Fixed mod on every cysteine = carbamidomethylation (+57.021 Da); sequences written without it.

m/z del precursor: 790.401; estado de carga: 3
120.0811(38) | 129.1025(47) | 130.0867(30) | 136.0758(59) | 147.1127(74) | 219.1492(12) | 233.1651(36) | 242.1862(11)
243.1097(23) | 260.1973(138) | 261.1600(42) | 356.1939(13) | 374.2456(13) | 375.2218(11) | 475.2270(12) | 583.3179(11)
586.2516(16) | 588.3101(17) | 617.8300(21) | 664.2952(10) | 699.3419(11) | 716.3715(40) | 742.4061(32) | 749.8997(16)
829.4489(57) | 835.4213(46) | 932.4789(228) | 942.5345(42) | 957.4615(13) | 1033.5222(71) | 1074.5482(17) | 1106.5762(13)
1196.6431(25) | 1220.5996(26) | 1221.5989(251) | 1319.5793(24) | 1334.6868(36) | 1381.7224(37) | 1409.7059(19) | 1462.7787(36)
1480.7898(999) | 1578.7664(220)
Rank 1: LFIAESIGDQYVTPPEFDISK
Match probability: 90%
Modified residues: none
Molecular formula: C110H165N23O35
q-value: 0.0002
Protein: Dynein heavy chain at 62B (Dhc62B, Q7KVA7)
Position in protein: 3335-3355
Protein's organism: Drosophila melanogaster
Matched peaks:
y1 +K: 147.11
y7: 835.42
y8 +P: 932.48
y9 +T: 1033.52
b2 +LF: 261.16
b3 +I: 374.25
b10: 1074.55
y1-H2O: 129.10
y1-NH3: 130.09
a2: 233.17
internal-PPEFD: 586.25
imm F: 120.08
imm Y: 136.08
Probable co-eluting peptide: NQILNLTTDNANILLQIDNAR [z=3] - b2 243.11, b3 356.19, y4 475.23, b5 583.32, y5 588.31, y6 716.37, y7 829.45, y8 942.53

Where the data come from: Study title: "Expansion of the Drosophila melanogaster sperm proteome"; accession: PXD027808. Biological source: Drosophila melanogaster. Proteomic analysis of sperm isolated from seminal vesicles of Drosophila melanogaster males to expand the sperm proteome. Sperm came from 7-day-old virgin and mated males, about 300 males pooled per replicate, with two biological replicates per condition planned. Recorded for this sample: strain: w1118; material: sperm from seminal vesicles; time: 7 days old; medium: cornmeal medium. Digestion enzyme: trypsin. The data come from Q Exactive.